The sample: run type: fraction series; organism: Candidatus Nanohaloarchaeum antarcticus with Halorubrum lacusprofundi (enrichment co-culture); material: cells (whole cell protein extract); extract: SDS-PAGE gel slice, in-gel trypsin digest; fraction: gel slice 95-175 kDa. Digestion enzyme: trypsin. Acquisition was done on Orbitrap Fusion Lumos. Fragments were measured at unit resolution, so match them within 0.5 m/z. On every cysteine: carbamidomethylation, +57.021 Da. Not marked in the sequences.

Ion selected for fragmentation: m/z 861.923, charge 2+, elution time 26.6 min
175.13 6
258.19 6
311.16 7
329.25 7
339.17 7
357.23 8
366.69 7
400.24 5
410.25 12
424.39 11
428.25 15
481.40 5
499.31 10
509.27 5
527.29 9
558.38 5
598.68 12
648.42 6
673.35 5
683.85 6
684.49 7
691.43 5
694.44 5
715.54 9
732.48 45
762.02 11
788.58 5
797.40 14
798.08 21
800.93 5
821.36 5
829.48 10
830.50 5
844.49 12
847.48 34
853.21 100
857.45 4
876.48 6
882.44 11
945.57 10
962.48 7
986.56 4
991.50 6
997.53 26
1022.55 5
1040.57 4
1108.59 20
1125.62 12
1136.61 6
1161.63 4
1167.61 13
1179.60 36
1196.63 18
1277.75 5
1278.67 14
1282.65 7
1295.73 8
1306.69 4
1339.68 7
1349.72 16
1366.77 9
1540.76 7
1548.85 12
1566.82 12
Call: EAGVAVAYDDSGSIGRR
Assignment confidence: 0.99
Other contenders: none
Mods: none
Formula: C71H115N23O27
Monoisotopic mass: 1721.8333 Da
Matched intensity: 70%
Bonds covered: 11 of 16
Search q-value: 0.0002
Order not fixed by the main ion series: S11-R16
Peaks accounted for:
175.13 6 y1
258.19 6 b3
311.16 7 unassigned
329.25 7 a4
339.17 7 b4-H2O
357.23 8 b4
366.69 7 unassigned
400.24 5 a5
410.25 12 b5-H2O
424.39 11 y8++
428.25 15 b5
481.40 5 unassigned
499.31 10 a6
509.27 5 b6-H2O
527.29 9 b6
558.38 5 unassigned
598.68 12 unassigned
648.42 6 y12++
673.35 5 unassigned
683.85 6 y13++
684.49 7 unassigned
691.43 5 unassigned
694.44 5 unassigned
715.54 9 y7-NH3
732.48 45 y7
762.02 11 y15++
788.58 5 y16-H2O++
797.40 14 y16++
798.08 21 unassigned
800.93 5 unassigned
821.36 5 unassigned
829.48 10 y8-H2O
830.50 5 unassigned
844.49 12 unassigned
847.48 34 y8
853.21 100 parent-H2O++
857.45 4 unassigned
876.48 6 b9
882.44 11 unassigned
945.57 10 y9-NH3
962.48 7 y9
986.56 4 unassigned
991.50 6 b10
997.53 26 unassigned
1022.55 5 unassigned
1040.57 4 unassigned
1108.59 20 y10-NH3
1125.62 12 y10
1136.61 6 unassigned
1161.63 4 unassigned
1167.61 13 unassigned
1179.60 36 y11-NH3
1196.63 18 y11
1277.75 5 y12-H2O
1278.67 14 y12-NH3
1282.65 7 unassigned
1295.73 8 y12
1306.69 4 unassigned
1339.68 7 unassigned
1349.72 16 y13-NH3
1366.77 9 y13
1540.76 7 unassigned
1548.85 12 b16
1566.82 12 unassigned